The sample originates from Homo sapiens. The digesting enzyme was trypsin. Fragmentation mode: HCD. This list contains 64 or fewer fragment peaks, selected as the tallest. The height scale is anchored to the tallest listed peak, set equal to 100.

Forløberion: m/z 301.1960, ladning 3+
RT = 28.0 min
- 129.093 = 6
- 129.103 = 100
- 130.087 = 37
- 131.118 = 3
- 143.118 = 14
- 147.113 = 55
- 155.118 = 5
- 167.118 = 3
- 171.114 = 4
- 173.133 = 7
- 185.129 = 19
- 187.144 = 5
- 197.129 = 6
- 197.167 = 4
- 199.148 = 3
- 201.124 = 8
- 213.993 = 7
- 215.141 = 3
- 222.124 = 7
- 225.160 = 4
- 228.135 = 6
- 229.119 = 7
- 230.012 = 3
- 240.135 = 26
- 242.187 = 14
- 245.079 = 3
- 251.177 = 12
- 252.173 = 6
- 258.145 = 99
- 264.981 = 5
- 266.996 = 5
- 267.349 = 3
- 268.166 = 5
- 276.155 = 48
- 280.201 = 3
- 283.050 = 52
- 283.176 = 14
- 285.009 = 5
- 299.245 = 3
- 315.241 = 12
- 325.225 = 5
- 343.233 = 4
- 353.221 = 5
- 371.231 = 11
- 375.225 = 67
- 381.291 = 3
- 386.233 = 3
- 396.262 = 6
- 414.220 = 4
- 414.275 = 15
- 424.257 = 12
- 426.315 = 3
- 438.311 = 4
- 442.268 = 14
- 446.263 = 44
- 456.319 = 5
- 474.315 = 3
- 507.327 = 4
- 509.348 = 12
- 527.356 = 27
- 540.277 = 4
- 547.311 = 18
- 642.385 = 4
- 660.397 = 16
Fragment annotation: y1 = 147.113, y2 = 276.155, y3 = 375.225, y4 = 446.263, y5 = 547.311, y6 = 660.397, b2 = 242.187, b4 = 456.319, b5 = 527.356, y1-H2O = 129.103, y1-NH3 = 130.087, y2-H2O = 258.145, y6-H2O = 642.385, y7-NH3^2+ = 386.233, b2-NH3 = 225.160, b4-H2O = 438.311, b5-H2O = 509.348, internal AV-CO = 143.118, internal AV = 171.114, internal LT-CO = 187.144, internal LT-H2O = 197.129, internal VE-CO = 201.124, internal LT = 215.141, internal VE = 229.119, internal KLT-H2O = 325.225, internal KLT = 343.233, internal KLTA = 414.275
Peptide candidates: {"LKLTAVEK": "99%"}
Mods: none
Mass error: +1.9 ppm
Explained intensity: 68%
Cleavages seen: 6 of 7
Taxon: Homo sapiens
Measured neutral mass: 900.566 Da